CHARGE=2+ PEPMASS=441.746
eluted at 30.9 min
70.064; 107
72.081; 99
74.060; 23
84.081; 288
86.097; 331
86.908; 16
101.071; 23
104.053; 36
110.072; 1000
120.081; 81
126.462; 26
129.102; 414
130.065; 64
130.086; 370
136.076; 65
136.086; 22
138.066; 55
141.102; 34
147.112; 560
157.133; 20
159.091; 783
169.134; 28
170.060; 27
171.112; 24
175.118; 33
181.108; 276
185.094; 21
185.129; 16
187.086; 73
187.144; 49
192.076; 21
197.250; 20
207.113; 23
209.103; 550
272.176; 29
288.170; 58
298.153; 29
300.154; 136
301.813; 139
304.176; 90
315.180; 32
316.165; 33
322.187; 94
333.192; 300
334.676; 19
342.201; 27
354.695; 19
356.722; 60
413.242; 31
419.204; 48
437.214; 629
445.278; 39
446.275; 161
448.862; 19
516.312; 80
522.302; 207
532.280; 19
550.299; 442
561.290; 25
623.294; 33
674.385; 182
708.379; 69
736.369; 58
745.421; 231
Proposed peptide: HALDLWK
Confidence: 99%
Modified residues: none
Molecular formula: C42H63N11O10
Share of listed intensity explained: 83%
Cleavages seen: 6 of 6
Protein match: Clustered mitochondria protein homolog (CLU1, A0A8S8ZTN5)
Residues: 1005-1011
Protein's organism: Sordaria macrospora
Interpreted peaks: 147.11 (y_1); 333.19 (y_2); 446.28 (y_3); 674.39 (y_5); 745.42 (y_6); 209.10 (b_2); 322.19 (b_3); 437.21 (b_4); 550.30 (b_5); 736.37 (b_6); 129.10 (y_1-H2O); 130.09 (y_1-NH3); 315.18 (y_2-H2O); 316.17 (y_2-NH3); 304.18 (b_3-H2O); 419.20 (b_4-H2O); 181.11 (a_2); 522.30 (a_5); 708.38 (a_6); 157.13 (internal AL-CO); 185.13 (internal AL); 300.15 (internal ALD); 342.20 (internal LDL); 413.24 (internal ALDL); 84.08 (imm(K-NH3)); 86.10 (imm(L/I)); 110.07 (imm(H)); 159.09 (imm(W))

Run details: Species: Sordaria macrospora. Sample details: strain: R19027 (wild type); genotype: wild type; genome: PRJNA391581; material: mycelium; time: 7 days; medium: BMM liquid medium; method: trypsin digestion, pH 8. Proteolysis: trypsin.